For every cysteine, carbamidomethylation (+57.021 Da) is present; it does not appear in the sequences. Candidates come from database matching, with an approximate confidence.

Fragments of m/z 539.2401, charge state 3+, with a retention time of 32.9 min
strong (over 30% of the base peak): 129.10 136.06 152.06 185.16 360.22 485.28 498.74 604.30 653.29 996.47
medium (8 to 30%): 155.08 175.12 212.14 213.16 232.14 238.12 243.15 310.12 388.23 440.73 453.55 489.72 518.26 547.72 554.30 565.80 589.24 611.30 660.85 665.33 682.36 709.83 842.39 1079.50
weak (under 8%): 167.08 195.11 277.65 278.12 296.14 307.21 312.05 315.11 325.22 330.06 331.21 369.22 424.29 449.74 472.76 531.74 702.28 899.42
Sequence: VLKT[Phospho]PGCQS[Phospho]PGVGR (0.99)
Chemical formula: C61H108N20O25P2S; Error: -0.4 ppm; Share of listed intensity explained: 56%; Cleavages seen: 7 of 13; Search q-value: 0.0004; Protein match: Axin-2 (AXIN2, Q9Y2T1); Residues: 446-459; Organism: Homo sapiens; Neutral mass: 1614.698 Da; Order not shown by the fragments: V1-L2, K3-T4, P5-S9
Assigned peaks:
int. PG: 155.08
y1: 175.12
a2: 185.16
b2: 213.16
y2: 232.14
y5 2+: 243.15
y6-H3PO4 2+: 277.65
int. KT[Phospho]: 310.12
int. PGC: 315.11
y3: 331.21
y4: 388.23
b4-H3PO4: 424.29
y5: 485.28
y10-H3PO4 2+: 498.74
y10 2+: 547.72
y6-H3PO4: 554.30
y11-H3PO4 2+: 589.24
y12-H3PO4 2+: 653.29
y7-H3PO4: 682.36
y12 2+: 702.28
y13-H3PO4 2+: 709.83
y8-H3PO4: 842.39
y9-H3PO4: 899.42
y10-H3PO4: 996.47

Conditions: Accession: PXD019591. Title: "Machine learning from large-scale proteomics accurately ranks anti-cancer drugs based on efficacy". The sample analysed here came from Homo sapiens. Enzyme used for proteolysis: trypsin. The mass spectrometer used for acquisition was Q Exactive Plus.